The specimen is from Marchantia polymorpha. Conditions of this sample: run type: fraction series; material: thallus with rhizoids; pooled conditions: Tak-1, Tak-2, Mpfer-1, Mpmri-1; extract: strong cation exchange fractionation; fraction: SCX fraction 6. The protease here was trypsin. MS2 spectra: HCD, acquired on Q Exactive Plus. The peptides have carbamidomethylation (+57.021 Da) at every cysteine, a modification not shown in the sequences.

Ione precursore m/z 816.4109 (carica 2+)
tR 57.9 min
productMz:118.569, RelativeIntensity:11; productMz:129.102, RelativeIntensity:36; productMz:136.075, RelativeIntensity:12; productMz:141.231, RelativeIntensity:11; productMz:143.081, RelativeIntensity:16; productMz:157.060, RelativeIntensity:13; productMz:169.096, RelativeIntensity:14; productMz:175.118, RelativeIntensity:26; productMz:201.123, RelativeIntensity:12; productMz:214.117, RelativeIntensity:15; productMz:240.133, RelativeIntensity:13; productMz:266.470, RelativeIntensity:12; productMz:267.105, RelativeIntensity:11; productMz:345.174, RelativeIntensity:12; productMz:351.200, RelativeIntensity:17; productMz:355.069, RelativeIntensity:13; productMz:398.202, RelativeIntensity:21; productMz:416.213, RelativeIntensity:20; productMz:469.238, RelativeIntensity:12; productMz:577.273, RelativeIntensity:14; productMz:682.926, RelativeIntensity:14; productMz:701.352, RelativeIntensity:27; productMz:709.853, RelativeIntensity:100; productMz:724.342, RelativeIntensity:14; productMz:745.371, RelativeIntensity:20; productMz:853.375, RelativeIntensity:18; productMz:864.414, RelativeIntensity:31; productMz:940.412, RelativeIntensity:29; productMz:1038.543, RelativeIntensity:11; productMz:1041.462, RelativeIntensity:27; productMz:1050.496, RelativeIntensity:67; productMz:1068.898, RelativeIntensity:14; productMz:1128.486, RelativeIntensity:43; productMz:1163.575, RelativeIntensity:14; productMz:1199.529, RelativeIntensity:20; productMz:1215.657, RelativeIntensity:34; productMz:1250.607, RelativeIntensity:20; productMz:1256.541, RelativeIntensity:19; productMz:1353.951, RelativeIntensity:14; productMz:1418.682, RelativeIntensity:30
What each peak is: y6 701.35, y7 +Y 864.41, y8 +W 1050.50, y9 +I 1163.58, y10 +S 1250.61, y12^2 +PA 709.85, y13^2 +A 745.37, b2 +AA 143.08, b3 +A 214.12, b6 +PAS 469.24, y1-18 129.10, internal AP 169.10, internal SI 201.12, internal AAP 240.13, Imm-Y 136.08
Hits:
1) AAAPASIWYGEDRPK (confident, 99%)
Monoisotopic mass: 1630.8104 Da
Intensity explained: 47%
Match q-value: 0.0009
Protein: Chlorophyll a-b binding protein, chloroplastic (AXG93_3698s1160, A0A176VXF1)
Position in protein: 42-56